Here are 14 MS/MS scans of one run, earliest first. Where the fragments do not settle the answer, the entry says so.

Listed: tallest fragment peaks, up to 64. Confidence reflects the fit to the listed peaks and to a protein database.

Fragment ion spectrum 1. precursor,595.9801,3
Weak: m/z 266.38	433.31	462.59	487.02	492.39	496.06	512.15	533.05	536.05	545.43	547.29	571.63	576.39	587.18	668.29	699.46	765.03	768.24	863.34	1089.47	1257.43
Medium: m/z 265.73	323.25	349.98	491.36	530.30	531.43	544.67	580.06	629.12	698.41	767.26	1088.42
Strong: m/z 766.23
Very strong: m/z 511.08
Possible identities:
1) (+229.16)-NSS(+79.97)PAPPQPAPGK(+229.16) (98%)
Species: Homo sapiens
Peaks accounted for: 265.73 y3++; 349.98 y5++; 433.31 y2; 462.59 y7++; 496.06 b8-H3PO4++; 511.08 y8++; 530.30 y3; 531.43 y3 iso1; 629.12 b10++ or y11-H3PO4++; 698.41 y5; 699.46 y5 iso1; 766.23 b5; 767.26 b5 iso1; 863.34 b6; 1088.42 b8

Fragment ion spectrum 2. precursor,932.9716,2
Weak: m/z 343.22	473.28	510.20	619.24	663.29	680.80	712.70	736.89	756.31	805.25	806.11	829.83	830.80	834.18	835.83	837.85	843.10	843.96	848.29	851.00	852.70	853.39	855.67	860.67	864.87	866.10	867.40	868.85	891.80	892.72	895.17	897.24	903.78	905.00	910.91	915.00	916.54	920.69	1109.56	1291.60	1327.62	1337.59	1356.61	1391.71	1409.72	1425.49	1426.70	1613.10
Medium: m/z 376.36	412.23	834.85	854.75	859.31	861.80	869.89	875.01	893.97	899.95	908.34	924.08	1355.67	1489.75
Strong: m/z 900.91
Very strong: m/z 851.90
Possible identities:
1) (+229.16)-LS(+79.97)PQM(+15.99)QVHQDK(+229.16) (90%)
Species: Homo sapiens
Peaks accounted for: 376.36 y1; 412.23 b2-H3PO4; 510.20 b2; 756.31 y4; 924.08 precursor-H2O++; 1109.56 b7; 1355.67 y9; 1391.71 b10-H3PO4; 1489.75 b10

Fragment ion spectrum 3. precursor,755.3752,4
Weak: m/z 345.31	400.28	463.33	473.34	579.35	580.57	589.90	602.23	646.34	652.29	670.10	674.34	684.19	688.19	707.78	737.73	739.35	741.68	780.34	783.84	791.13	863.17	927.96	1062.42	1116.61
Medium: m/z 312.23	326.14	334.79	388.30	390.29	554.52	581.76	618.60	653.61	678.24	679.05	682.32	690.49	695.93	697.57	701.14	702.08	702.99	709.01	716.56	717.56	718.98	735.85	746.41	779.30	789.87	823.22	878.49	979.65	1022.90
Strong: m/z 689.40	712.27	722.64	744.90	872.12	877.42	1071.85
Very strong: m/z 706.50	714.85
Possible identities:
1) (+229.16)-ASPS(+79.97)PQPSSQPLQIHRQT(+79.97)PESK(+229.16) (85%)
2) (+229.16)-AS(+79.97)PSPQPSSQPLQIHRQT(+79.97)PESK(+229.16) (15%)
The peaks do not settle the modification site.
Species: Homo sapiens
Peaks accounted for (first sequence): 388.30 b2; 463.33 y2; 581.76 y12+++; 652.29 b4; 653.61 y14+++; 678.24 b11-H2O++; 682.32 y16-H3PO4+++ or y15+++; 689.40 y4; 690.49 y4 iso1; 702.99 y9++; 714.85 y16+++; 744.90 b18-H3PO4+++; 779.30 b6-H3PO4; 780.34 b6-H3PO4 iso1; 789.87 y18+++; 823.22 y12-H3PO4++ or y11++; 872.12 y12++; 877.42 b6; 878.49 b6 iso1; 979.65 y14++; 1022.90 y15++ or y16-H3PO4++; 1071.85 y16++; 1116.61 b18-H3PO4++

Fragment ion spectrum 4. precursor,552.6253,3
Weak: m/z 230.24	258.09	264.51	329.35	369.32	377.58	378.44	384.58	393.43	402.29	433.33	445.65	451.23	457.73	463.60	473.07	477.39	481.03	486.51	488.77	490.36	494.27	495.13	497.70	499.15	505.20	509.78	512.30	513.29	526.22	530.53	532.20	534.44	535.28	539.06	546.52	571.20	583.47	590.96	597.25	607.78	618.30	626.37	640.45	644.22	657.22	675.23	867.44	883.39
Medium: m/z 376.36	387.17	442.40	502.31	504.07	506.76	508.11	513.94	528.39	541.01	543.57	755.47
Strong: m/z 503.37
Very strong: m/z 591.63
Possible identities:
1) (+229.16)-VLPSEQES(+79.97)TK(+229.16) (80%)
2) (+229.16)-VLPSEQEST(+79.97)K(+229.16) (20%)
The peaks do not settle the modification site.
Species: Homo sapiens
Peaks accounted for (first sequence): 329.35 b1; 369.32 b5-H2O++; 376.36 y1; 387.17 y4++; 442.40 b2 or b6++; 451.23 y5++; 477.39 y2; 506.76 b7++ or y6-H2O++; 591.63 b9-H3PO4++; 644.22 y3

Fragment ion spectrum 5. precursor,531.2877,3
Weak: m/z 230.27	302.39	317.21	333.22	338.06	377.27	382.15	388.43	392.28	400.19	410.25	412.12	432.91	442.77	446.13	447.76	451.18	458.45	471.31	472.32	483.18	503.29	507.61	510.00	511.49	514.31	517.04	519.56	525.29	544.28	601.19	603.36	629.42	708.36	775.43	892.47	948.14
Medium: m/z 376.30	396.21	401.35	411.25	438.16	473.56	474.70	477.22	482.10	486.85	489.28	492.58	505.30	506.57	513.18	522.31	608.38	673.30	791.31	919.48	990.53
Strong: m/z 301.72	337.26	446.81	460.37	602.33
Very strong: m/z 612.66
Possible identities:
1) (+229.16)-SPS(+79.97)PLQAPEK(+229.16) (90%)
2) (+229.16)-S(+79.97)PSPLQAPEK(+229.16) (5%)
The peaks do not settle the modification site.
Species: Homo sapiens
Peaks accounted for (first sequence): 301.72 y3++; 317.21 b1; 337.26 y4++; 376.30 y1; 377.27 y1 iso1; 401.35 y5++; 411.25 b6-H3PO4++; 446.81 b7-H3PO4++; 460.37 b6++; 486.85 b7-H2O++; 505.30 y2; 602.33 y3; 603.36 y3 iso1; 673.30 y4; 791.31 b5; 892.47 b7-H3PO4; 919.48 b6; 990.53 b7

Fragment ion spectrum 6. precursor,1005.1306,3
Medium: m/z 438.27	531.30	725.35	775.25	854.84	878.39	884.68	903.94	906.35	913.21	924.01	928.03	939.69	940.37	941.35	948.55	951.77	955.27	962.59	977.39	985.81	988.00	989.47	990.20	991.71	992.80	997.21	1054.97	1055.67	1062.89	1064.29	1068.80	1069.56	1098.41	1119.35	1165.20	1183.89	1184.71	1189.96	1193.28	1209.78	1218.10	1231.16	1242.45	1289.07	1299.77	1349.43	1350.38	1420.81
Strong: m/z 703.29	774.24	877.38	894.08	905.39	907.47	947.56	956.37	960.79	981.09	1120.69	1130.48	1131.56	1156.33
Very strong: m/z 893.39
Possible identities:
1) (+229.16)-AHPLTQPSS(+79.97)PPNQC(+57.02)ANVMAGDDQIR (90%)
2) (+229.16)-AHPLTQPS(+79.97)SPPNQC(+57.02)ANVMAGDDQIR (10%)
The peaks do not settle the modification site.
Species: Homo sapiens
Peaks accounted for (first sequence): 438.27 b2; 531.30 y4; 703.29 y6; 774.24 y7; 775.25 y7 iso1; 877.38 b6; 878.39 b6 iso1; 893.39 y16++; 905.39 y8; 906.35 y8 iso1; 913.21 b14++; 928.03 y17-H3PO4++; 956.37 b16-H3PO4++ or b7-H2O; 977.39 y17++; 1054.97 b17++; 1068.80 y19++; 1120.69 b18++; 1130.48 b9-H3PO4; 1131.56 b9-H3PO4 iso1; 1156.33 b19++; 1193.28 b21-H3PO4++; 1242.45 b21++; 1299.77 b22++; 1349.43 y12; 1350.38 y12 iso1

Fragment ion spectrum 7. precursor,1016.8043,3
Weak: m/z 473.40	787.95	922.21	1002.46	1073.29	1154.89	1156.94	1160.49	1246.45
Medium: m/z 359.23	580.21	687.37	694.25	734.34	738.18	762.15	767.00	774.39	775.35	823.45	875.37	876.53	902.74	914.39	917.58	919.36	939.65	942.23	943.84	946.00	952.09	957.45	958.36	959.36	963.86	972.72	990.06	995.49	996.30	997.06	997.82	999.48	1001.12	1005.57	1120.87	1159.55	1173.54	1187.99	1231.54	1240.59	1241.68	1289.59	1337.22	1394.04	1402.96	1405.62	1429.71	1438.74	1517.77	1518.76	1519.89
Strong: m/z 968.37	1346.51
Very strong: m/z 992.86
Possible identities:
1) (+229.16)-ESADENGNLSSALGSM(+15.99)S(+79.97)PTTSSQILAR (70%)
2) (+229.16)-ESADENGNLSSALGS(+79.97)M(+15.99)SPTTSSQILAR (10%)
3) (+229.16)-ESADENGNLSSALGSM(+15.99)SPTT(+79.97)SSQILAR (5%)
The peaks do not settle the modification site.
Species: Homo sapiens
Peaks accounted for (first sequence): 687.37 y6; 694.25 y12++; 774.39 y7; 775.35 y7 iso1; 787.95 b14++; 914.39 b7-H2O; 939.65 b17-H3PO4++; 992.86 y19-H2O++; 1159.55 b9; 1160.49 b9 iso1; 1240.59 y11; 1246.45 b10; 1517.77 b13

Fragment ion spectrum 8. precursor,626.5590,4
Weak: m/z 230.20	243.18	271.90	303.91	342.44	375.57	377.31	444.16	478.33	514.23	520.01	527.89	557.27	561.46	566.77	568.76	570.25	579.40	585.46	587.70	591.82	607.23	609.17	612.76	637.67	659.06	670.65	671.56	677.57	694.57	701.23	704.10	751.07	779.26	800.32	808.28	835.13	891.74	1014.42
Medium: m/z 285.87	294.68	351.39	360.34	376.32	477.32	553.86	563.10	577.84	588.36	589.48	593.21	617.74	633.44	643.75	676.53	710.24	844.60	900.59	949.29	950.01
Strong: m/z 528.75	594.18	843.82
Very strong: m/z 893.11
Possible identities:
1) (+229.16)-YMLTHQELAS(+79.97)DGEIETK(+229.16) (95%)
Species: Homo sapiens
Peaks accounted for: 360.34 y4++; 376.32 y1; 377.31 y1 iso1; 477.32 y2; 478.33 y2 iso1; 585.46 y8-H2O++; 588.36 y3-H2O; 589.48 y3-H2O iso1; 594.18 y8++; 659.06 b9++; 779.26 b12-H3PO4++; 843.82 b13-H3PO4++; 893.11 b13++; 900.59 b14-H3PO4++; 949.29 b14++

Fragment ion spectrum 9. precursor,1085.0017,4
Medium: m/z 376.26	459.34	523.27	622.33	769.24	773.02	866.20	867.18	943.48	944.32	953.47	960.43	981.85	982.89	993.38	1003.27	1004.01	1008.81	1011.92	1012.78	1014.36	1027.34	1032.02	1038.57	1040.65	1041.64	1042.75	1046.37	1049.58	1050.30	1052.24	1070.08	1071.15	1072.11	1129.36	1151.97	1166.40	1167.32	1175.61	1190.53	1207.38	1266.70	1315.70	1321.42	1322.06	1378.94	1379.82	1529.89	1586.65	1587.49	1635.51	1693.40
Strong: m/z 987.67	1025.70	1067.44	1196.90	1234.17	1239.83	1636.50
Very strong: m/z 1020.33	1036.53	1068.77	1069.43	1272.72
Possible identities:
1) (+229.16)-RTSDPSAAVNHVSSTTS(+79.97)LGENYEDDDLVNSDEVM(+15.99)K(+229.16) (20%)
2) (+229.16)-RTSDPSAAVNHVSS(+79.97)TTSLGENYEDDDLVNSDEVM(+15.99)K(+229.16) (20%)
3) (+229.16)-RTSDPSAAVNHVS(+79.97)STTSLGENYEDDDLVNSDEVM(+15.99)K(+229.16) (15%)
4) (+229.16)-RTSDPSAAVNHVSSTT(+79.97)SLGENYEDDDLVNSDEVM(+15.99)K(+229.16) (10%)
The peaks do not settle the modification site.
Peaks accounted for (first sequence): 376.26 y1; 459.34 a2; 523.27 y2; 622.33 y3; 866.20 y5; 867.18 y5 iso1; 953.47 y6; 981.85 b25+++; 1011.92 b18-H3PO4++; 1020.33 b26+++; 1040.65 b19-H3PO4++; 1067.44 y7; 1166.40 y8; 1272.72 b33+++; 1321.42 b34+++; 1529.89 b26++; 1586.65 b28-H3PO4++ or b27++

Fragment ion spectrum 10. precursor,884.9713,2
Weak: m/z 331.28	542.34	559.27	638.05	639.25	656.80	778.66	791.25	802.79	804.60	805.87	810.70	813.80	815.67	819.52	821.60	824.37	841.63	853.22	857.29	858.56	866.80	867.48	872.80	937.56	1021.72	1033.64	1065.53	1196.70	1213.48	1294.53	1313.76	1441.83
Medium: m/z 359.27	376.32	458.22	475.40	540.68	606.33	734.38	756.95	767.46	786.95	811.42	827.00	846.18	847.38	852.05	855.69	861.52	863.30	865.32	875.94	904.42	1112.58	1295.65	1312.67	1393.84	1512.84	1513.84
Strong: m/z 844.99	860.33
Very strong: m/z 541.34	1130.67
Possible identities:
1) (+229.16)-EVT(+79.97)PEGLQMVK(+229.16) (99%)
Species: Homo sapiens
Peaks accounted for: 331.28 a1; 359.27 b1; 376.32 y1; 475.40 y2; 541.34 b3-H3PO4; 542.34 b3-H3PO4 iso1; 606.33 y3; 734.38 y4; 767.46 b5-H3PO4; 824.37 b6-H3PO4; 865.32 b5; 875.94 precursor-H2O++; 904.42 y6 or b6-H2O; 937.56 b7-H3PO4; 1033.64 y7; 1065.53 b8-H3PO4; 1112.58 y8-H2O; 1130.67 y8; 1196.70 b9-H3PO4; 1295.65 b10-H3PO4; 1312.67 y10-H3PO4; 1313.76 y10-H3PO4 iso1

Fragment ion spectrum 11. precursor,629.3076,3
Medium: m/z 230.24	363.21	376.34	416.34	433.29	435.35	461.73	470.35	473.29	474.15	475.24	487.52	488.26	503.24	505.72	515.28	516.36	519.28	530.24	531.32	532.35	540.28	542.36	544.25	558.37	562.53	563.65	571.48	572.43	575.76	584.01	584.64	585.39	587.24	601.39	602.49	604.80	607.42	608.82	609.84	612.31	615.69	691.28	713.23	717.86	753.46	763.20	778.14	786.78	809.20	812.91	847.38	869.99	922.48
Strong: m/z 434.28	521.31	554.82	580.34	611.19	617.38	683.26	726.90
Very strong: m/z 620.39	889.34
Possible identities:
1) (+229.16)-S(+79.97)PSDLLDASAVSATSR (65%)
2) (+229.16)-SPS(+79.97)DLLDASAVSATSR (35%)
The peaks do not settle the modification site.
Species: Homo sapiens
Peaks accounted for (first sequence): 363.21 y3; 434.28 y4; 503.24 y5-H2O; 505.72 b8-H3PO4++; 521.31 y5; 554.82 b8++; 620.39 y6; 683.26 b11++; 691.28 y7; 726.90 b12++; 753.46 b13-H2O++; 809.20 b5; 812.91 b14++; 922.48 b6

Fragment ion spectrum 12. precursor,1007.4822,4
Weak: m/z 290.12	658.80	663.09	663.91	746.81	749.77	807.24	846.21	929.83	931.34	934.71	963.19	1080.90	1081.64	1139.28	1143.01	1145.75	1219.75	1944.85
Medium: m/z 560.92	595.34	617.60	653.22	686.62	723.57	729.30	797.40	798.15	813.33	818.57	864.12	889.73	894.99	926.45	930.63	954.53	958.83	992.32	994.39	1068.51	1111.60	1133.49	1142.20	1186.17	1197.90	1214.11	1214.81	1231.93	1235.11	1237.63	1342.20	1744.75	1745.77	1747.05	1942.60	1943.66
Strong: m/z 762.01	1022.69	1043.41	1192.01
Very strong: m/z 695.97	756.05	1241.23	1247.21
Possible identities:
1) (+229.16)-VEHPNGTGVLGPHS(+79.97)PPAQPTPGPPDNTLQETGTFPSS (85%)
Species: Homo sapiens
Peaks accounted for: 290.12 y3; 560.92 b9++; 617.60 b10++; 663.09 b18-H3PO4+++; 695.97 b18+++; 729.30 b20-H3PO4+++; 762.01 b20+++; 797.40 b14-H3PO4++; 813.33 b22+++; 994.39 b18-H3PO4++; 1043.41 b18++; 1068.51 b29+++; 1111.60 b30+++; 1133.49 b20-H2O++ or b20-NH3++; 1142.20 b20++; 1192.01 b33-NH3+++ or b33-H2O+++; 1197.90 b33+++; 1214.11 b34-H3PO4+++; 1744.75 y17; 1745.77 b32++; 1747.05 b33-H3PO4++

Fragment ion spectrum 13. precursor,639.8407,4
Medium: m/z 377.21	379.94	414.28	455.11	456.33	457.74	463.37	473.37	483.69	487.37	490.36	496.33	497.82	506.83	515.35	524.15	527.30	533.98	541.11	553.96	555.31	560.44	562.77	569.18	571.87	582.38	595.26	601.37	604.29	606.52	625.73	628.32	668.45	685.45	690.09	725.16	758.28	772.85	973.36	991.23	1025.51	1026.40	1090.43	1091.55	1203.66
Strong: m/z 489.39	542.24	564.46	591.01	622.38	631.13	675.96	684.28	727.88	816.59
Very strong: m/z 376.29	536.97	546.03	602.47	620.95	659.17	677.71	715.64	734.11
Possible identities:
1) (+229.16)-LSETEDSVIIIDSS(+79.97)PTALK(+229.16) (85%)
2) (+229.16)-LSETEDSVIIIDSSPT(+79.97)ALK(+229.16) (15%)
The peaks do not settle the modification site.
Species: Homo sapiens
Peaks accounted for (first sequence): 376.29 y1; 377.21 y1 iso1; 379.94 y5++; 463.37 y6++; 489.39 y2; 490.36 y2 iso1; 506.83 y7++; 515.35 y8-H3PO4++; 560.44 y3; 564.46 y8++; 571.87 y9-H3PO4++; 602.47 b9++; 620.95 y9++; 659.17 b10++; 677.71 y10++; 715.64 b11++; 734.11 y11++; 758.28 y5; 772.85 b12++; 816.59 b13++; 1025.51 b17-H2O++; 1090.43 b8; 1203.66 b9

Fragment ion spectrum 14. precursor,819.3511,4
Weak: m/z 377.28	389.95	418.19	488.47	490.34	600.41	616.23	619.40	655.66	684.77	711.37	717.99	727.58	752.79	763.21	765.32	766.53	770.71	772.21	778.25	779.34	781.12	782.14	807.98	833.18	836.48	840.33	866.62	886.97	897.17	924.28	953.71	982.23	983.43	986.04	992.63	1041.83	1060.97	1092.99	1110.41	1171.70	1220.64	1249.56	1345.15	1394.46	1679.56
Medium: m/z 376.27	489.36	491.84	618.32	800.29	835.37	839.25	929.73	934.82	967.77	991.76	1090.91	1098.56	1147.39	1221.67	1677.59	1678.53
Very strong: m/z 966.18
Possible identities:
1) (+42.01)-MEDSMDMDM(+15.99)S(+79.97)PLRPQNYLFGC(+57.02)ELK(+229.16) (30%)
2) (+42.01)-MEDSMDM(+15.99)DMS(+79.97)PLRPQNYLFGC(+57.02)ELK(+229.16) (20%)
3) (+42.01)-M(+15.99)EDSMDMDMS(+79.97)PLRPQNYLFGC(+57.02)ELK(+229.16) (20%)
4) (+42.01)-MEDSM(+15.99)DMDMS(+79.97)PLRPQNYLFGC(+57.02)ELK(+229.16) (15%)
The peaks do not settle the modification site.
Species: Homo sapiens
Peaks accounted for (first sequence): 376.27 y1; 377.28 y1 iso1; 489.36 y2; 490.34 y2 iso1; 491.84 y6++; 600.41 y3-H2O; 618.32 y3; 619.40 y3 iso1; 835.37 y5; 836.48 y5 iso1; 839.25 b13++; 1147.39 b18++; 1171.70 b19-H3PO4++; 1220.64 b19++; 1677.59 b13; 1678.53 b13 iso1

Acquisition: Origin (species): Homo sapiens. Sample conditions: strain: HEK293T; material: cells; extract: phosphopeptide enrichment (Fe-NTA); fraction: 5. The digesting enzyme was trypsin. The mass spectrometer used was Orbitrap Fusion Lumos, with CID as the fragmentation method. Fragment m/z values are accurate only to about 0.5.